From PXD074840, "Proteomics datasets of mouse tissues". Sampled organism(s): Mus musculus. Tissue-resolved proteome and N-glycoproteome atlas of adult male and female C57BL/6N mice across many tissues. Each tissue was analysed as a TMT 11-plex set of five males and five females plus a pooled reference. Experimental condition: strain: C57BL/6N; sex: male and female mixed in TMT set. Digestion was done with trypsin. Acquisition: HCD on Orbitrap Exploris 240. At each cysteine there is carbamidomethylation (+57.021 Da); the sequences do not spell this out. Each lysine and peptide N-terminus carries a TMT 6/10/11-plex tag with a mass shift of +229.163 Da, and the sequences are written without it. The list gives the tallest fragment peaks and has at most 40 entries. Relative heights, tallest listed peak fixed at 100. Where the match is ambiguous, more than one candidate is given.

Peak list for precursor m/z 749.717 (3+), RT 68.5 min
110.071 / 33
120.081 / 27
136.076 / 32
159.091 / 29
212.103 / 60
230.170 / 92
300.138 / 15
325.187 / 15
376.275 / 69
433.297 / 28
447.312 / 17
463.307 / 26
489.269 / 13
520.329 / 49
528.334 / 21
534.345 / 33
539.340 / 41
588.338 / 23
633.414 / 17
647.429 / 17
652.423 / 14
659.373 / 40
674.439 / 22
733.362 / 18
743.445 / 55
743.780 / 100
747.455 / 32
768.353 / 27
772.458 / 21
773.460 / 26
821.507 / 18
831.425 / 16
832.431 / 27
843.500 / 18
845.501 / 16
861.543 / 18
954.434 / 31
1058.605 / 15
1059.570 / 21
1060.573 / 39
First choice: YCNTWPMAISM[Oxidation]LASK
Probability: 0.60
Next best: YCNTWPM[Oxidation]AISMLASK 0.30
From protein: Sorbitol dehydrogenase (Sord, Q64442)
Identified fragments (top candidate): 230.170 cleaved tag; 376.275 y1; 534.345 y3; 136.076 imm. Y; 954.434 b5; 159.091 imm. W; 768.353 b4; 463.307 y2; 647.429 y4; 300.138 int(PMA)
Likely interfering peptide: CVVALATDPNILNLSGK (3+), giving 433.297 y2; 489.269 b2; 520.329 y3; 588.338 b3; 633.414 y4; 659.373 b4; 747.455 y5; 772.458 b5; 843.500 b6; 1059.570 b8